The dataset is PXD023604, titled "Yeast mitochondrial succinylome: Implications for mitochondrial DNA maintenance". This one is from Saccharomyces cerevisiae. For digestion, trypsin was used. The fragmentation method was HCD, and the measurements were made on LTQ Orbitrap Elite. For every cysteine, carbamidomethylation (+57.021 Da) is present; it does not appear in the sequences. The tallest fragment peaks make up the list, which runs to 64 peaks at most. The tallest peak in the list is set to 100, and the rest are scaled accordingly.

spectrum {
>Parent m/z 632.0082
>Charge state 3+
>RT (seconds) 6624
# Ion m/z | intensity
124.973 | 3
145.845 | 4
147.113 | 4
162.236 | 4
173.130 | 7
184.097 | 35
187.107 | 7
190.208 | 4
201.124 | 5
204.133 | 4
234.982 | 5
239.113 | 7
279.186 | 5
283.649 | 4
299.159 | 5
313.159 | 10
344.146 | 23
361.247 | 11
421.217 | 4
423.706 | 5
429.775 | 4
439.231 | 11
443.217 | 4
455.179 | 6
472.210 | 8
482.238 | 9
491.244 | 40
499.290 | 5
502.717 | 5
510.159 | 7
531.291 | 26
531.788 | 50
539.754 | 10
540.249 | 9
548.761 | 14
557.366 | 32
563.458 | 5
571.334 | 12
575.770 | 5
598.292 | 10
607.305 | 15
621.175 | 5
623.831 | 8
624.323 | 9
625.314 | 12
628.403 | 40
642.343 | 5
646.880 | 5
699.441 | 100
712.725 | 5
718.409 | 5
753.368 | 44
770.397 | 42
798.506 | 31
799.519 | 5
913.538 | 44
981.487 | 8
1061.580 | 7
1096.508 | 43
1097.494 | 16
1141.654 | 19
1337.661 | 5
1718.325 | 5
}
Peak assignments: y1 (147.11), y3 (361.25), y5 (557.37), y5^2+ (279.19), y6 (628.40), y7 (699.44), y8 (798.51), y9 (913.54), y10 (1141.65), y10^2+ (571.33), b2 (239.11), b4 (439.23), b5 (625.31), b5^2+ (313.16), b6 (753.37), b7 (981.49), b7^2+ (491.24), b8 (1096.51), b8^2+ (548.76), b9^2+ (598.29), b11 (1337.66), b4-H2O (421.22), b5-H2O (607.31), b7-H2O^2+ (482.24), b8-H2O^2+ (539.75), b8-NH3^2+ (540.25), LS-CO internal (173.13), LS internal (201.12), K[+100.0160]D internal (344.15), K[+100.0160]DV internal (443.22)
Hits: {"HTLSWQK[+100.0160]DVAAPVTLK": "99%"}
Mods: succinylation on K7
Elemental formula: C86H136N22O26
Theoretical neutral mass: 1892.9996 Da
Precursor error: +1.7 ppm
Matched intensity: 65%
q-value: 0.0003
Species: Saccharomyces cerevisiae
Precursor neutral mass: 1893.003 Da